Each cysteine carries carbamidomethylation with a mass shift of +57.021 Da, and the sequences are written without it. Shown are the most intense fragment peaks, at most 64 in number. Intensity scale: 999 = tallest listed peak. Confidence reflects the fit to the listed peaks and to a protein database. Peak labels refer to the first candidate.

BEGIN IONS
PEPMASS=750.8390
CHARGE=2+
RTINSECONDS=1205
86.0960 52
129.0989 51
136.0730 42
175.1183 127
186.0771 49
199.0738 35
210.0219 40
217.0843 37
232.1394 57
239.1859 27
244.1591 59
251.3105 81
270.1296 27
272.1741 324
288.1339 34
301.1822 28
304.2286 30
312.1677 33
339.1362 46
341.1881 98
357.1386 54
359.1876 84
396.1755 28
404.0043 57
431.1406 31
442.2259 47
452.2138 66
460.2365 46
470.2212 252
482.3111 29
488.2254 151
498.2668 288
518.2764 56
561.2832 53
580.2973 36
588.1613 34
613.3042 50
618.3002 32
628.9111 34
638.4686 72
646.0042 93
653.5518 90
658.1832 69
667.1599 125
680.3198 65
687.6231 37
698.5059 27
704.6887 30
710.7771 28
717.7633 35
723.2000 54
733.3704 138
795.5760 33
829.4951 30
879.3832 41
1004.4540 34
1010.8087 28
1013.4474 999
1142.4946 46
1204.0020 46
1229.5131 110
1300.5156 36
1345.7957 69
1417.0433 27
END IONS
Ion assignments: 175.1183 = y1, 272.1741 = y2, 498.2668 = y4, 613.3042 = y5, 1013.4474 = y9, 1142.4946 = y10, 359.1876 = b4, 488.2254 = b5, 1229.5131 = b12, 341.1881 = b4-18, 470.2212 = b5-18, 460.2365 = a5, 86.0960 = imm. L/I
Candidate peptides:
- ASISEPSDTDPEPR 0.90
Mass error: -7.0 ppm
Bonds covered: 6 of 13
Source protein: Serine/threonine-protein kinase 11-interacting protein (STK11IP, Q8N1F8)
Residues: 386-399
Taxon: Homo sapiens
Measured neutral mass: 1499.663 Da
Residues the ladder does not order: A1-S4, P6-T9, P11-E12

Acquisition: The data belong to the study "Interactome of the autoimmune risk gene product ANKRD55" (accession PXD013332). The sample under study is from Homo sapiens. Conditions of this sample: strain: HEK293; material: cells; genotype: overexpression of FLAG-ANKRD55 isoform 001; extract: total protein extract, FLAG immunoprecipitate; method: nanoLC-MS/MS, LTQ Orbitrap XL, DDA CID. Peptides were produced with trypsin as the protease. Fragmentation used: CID.